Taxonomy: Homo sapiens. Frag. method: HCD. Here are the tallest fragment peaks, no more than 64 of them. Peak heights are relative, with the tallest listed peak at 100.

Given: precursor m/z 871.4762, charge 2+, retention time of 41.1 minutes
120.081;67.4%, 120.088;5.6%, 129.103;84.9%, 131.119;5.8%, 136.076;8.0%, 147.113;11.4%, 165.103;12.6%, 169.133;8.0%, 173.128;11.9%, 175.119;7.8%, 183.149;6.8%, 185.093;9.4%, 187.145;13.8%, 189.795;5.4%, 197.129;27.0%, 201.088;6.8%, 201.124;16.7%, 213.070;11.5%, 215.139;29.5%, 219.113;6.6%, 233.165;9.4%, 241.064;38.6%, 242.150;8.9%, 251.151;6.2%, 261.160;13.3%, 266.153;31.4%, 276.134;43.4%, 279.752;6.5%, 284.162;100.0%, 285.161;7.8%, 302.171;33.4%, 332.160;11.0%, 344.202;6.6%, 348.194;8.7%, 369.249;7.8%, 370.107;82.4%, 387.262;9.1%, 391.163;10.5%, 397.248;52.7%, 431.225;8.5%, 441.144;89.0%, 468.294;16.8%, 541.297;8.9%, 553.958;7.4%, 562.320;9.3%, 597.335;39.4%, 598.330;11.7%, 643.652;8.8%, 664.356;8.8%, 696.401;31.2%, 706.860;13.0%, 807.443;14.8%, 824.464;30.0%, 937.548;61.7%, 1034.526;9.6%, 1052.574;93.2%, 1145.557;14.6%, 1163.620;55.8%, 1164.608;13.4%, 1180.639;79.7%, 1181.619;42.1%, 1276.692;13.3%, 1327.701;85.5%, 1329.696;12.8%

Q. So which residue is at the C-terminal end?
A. Lysine (K)

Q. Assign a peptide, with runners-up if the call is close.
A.
- LTSLFQDLQVEALHK - confident, 99%

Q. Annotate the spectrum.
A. 120.081 [immonium F] | 129.103 [y1-H2O] | 147.113 [y1] | 173.128 [int SL-CO] | 187.145 [a2] | 197.129 [b2-H2O] | 201.088 [int EA] | 201.124 [int SL] | 215.139 [b2] | 233.165 [int LF-CO] | 242.150 [int LQ] | 251.151 [int LH] | 261.160 [int LF] | 276.134 [int FQ] | 284.162 [b3-H2O] | 302.171 [b3] | 348.194 [int SLF] | 391.163 [int FQD] | 468.294 [y4] | 562.320 [b5] | 597.335 [y5] | 664.356 [y11 2+] | 696.401 [y6] | 807.443 [y7-NH3] | 824.464 [y7] | 937.548 [y8] | 1052.574 [y9] | 1180.639 [y10] | 1327.701 [y11]

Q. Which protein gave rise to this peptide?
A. E3 ubiquitin-protein ligase UBR4 (UBR4, Q5T4S7), residues 484 to 498.

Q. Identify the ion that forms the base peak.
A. m/z: 284.162 | Ion: b3-H2O | Description: the first 3 residues (LTS), charge 1+ after loss of water

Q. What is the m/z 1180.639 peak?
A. The peak at m/z 1180.639 is the ion y10, which here means the last 10 residues (QDLQVEALHK), charge 1+.